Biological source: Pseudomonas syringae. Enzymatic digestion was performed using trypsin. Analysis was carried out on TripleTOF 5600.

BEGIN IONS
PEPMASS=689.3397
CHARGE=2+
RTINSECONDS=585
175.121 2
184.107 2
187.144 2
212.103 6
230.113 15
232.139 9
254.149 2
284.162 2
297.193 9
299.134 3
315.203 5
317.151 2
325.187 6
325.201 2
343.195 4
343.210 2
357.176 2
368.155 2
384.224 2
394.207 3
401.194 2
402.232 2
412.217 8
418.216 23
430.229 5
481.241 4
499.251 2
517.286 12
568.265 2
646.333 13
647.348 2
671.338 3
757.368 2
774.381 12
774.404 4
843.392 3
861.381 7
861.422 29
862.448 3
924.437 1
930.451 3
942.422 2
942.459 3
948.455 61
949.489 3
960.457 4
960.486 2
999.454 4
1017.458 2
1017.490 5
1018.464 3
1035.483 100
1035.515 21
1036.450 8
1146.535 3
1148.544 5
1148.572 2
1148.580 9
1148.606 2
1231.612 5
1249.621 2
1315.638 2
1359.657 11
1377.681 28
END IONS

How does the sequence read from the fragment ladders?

The precursor at m/z 689.3397 with charge 2+ has a neutral mass of 1376.665 Da.

y series, read from the C-terminus, starting from water plus a proton (19.018):
y1 175.121: +156.103 = R
y2 232.139: +57.018 = G
y3 418.216: +186.077 = W
y4 517.286: +99.070 = V
y5 646.333: +129.047 = E
y6 774.381: +128.048 = Q
y7 861.422: +87.041 = S
y8 948.455: +87.033 = S
y9 1035.483: +87.028 = S
y10 1148.572: +113.089 = L/I
y11 1249.621: +101.049 = T
Intact peptide (MH+) less the final y ion: 128.05 = possibly Q, or A + G (order not shown)

Take a proton (1.007) as the start and read the b series from the N-terminus:
b 230.113: +229.106 = possibly Q + T (order not shown)
b 343.195: +113.082 = L/I
b 430.229: +87.034 = S
b 861.381: +431.152 = an unassigned stretch
b 960.457: +99.076 = V
b 1146.535: +186.078 = W
From the final b ion to the whole peptide (MH+ minus water): 213.13 = possibly G + R, or N + V (order not shown)

That gives (128.05 Da)TLSSSQEVWGR; these steps do not settle the rest. Each L may be isoleucine.

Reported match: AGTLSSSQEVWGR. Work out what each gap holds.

128.05 = AG (calculated 128.059)
Whole peptide: calculated 1376.668 Da, measured 1376.665.

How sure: 0.99
Fragment annotation:
  175.121 y(1)
  212.103 b(3)-H2O
  230.113 b(3)
  232.139 y(2)
  315.203 a(4)
  325.187 b(4)-H2O
  343.195 b(4)
  357.176 int. QEV
  401.194 y(3)-NH3
  402.232 a(5)
  412.217 b(5)-H2O
  418.216 y(3)
  430.229 b(5)
  499.251 b(6)-H2O
  517.286 y(4)
  646.333 y(5)
  757.368 y(6)-NH3
  774.381 y(6)
  843.392 b(9)-H2O
  861.381 b(9)
  861.422 y(7)
  930.451 y(8)-H2O
  942.459 b(10)-H2O
  948.455 y(8)
  960.457 b(10)
  1017.490 y(9)-H2O
  1018.464 y(9)-NH3
  1035.483 y(9)
  1146.535 b(11)
  1148.572 y(10)
  1231.612 y(11)-H2O
  1249.621 y(11)